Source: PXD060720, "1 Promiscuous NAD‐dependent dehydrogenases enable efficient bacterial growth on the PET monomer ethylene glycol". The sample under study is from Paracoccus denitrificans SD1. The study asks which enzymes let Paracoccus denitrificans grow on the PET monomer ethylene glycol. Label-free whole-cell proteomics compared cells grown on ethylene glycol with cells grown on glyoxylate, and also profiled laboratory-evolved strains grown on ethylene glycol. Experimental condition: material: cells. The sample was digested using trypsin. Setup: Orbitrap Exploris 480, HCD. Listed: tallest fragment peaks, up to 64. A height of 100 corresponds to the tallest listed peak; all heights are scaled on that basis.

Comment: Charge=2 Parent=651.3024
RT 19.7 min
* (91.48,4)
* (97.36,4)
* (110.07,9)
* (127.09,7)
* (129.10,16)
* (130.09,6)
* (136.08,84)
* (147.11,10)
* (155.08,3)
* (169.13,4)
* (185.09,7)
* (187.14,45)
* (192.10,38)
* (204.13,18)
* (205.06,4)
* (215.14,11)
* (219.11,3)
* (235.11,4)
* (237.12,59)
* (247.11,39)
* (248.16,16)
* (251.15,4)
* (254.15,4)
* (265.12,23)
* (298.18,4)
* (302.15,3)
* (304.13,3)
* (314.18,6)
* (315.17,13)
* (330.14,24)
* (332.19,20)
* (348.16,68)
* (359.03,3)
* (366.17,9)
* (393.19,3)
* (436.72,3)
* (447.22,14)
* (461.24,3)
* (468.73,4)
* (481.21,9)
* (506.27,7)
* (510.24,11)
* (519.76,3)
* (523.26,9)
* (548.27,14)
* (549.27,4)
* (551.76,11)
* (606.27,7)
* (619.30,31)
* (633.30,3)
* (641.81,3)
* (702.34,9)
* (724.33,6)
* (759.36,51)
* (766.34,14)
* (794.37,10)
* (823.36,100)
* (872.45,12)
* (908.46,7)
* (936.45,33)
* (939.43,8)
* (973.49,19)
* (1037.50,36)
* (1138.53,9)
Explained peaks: 147.11 = y1 +K; 204.13 = y2 +G; 332.19 = y3 +Q; 447.22 = y4 +D; 548.27 = y5 +T; 619.30 = y6 +A; 766.34 = y7 +M[Oxidation]; 823.36 = y8 +G; 936.45 = y9 +L; 468.73 = y9^2+; 1037.50 = y10 +T; 1138.53 = y11 +T; 265.12 = b2 +YT; 366.17 = b3 +T; 129.10 = y1-H2O; 130.09 = y1-NH3; 314.18 = y3-H2O; 315.17 = y3-NH3; 702.34 = y7-CH4SO; 759.36 = y8-CH4SO; 436.72 = y9-CH4SO^2+; 510.24 = y10-H2O^2+; 247.11 = b2-H2O; 348.16 = b3-H2O; 461.24 = b4-H2O; 237.12 = a2; 187.14 = internal TL-CO; 205.06 = internal GM[Oxidation]; 215.14 = internal TL; 136.08 = imm. Y
Proposed sequence: YTTLGM[Oxidation]ATDQGK
Probability: 99%
Not ruled out: none close
Chemical formula: C54H88N14O21S; Calculated mass: 1300.5969 Da; Mass error: -5.1 ppm; Explained intensity: 74%; Backbone bonds with an ion: 11 of 11; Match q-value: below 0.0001; From protein: Sarcosine oxidase, alpha subunit family (Pden_0515, A1AZD3); Position in protein: 526-537; Species: Paracoccus denitrificans; Neutral mass: 1300.590 Da; Residues the ladder does not order: none